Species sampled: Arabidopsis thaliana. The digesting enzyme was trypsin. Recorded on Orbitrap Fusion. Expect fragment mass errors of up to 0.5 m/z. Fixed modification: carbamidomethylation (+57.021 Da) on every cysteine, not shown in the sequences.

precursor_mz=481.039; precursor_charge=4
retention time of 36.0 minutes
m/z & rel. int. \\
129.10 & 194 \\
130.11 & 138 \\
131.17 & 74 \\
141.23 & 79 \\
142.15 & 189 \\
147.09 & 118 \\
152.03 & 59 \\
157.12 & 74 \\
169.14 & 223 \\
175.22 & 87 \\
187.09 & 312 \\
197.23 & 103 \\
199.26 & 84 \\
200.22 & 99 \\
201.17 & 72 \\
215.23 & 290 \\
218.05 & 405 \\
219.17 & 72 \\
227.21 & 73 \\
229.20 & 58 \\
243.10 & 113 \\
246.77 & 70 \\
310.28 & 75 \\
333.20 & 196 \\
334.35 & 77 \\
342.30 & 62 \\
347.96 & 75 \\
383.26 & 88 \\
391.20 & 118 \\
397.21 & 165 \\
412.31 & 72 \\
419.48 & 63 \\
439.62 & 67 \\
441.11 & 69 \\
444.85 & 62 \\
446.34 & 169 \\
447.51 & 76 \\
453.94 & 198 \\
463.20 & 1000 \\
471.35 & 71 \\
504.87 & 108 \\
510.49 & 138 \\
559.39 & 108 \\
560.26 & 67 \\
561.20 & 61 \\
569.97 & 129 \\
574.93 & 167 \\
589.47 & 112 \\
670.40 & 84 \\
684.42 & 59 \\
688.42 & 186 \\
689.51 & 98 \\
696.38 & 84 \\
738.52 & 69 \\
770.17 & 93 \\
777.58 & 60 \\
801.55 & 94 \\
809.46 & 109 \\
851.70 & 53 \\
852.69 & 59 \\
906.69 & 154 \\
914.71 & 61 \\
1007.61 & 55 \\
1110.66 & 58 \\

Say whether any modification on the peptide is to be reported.
None.

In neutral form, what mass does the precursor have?
First m/z − 1.00728, then × 4: 1920.127 Da.

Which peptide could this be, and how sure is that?
ITPAKDGKPVLIELIDAK [high]

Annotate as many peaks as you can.
y1-18 129.10
y1 147.09
a2 187.09
b2-18 197.23
y2-18 200.22
b2 215.23
y2 218.05
y3 333.20
b7^2 342.30
b4 383.26
y4 446.34
y5 559.39
y16^3 569.97
y6-18 670.40
y6 688.42
y6 iso1 689.51
b14^2 738.52
y14^2 770.17
y7 801.55
b16^2 852.69
y8 914.71
b10 1007.61
y10 1110.66

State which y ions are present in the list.
y1, y2, y3, y4, y5, y6, y7, y8, y10, y14 and y16.

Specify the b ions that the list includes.
b2, b4, b7, b10, b14 and b16.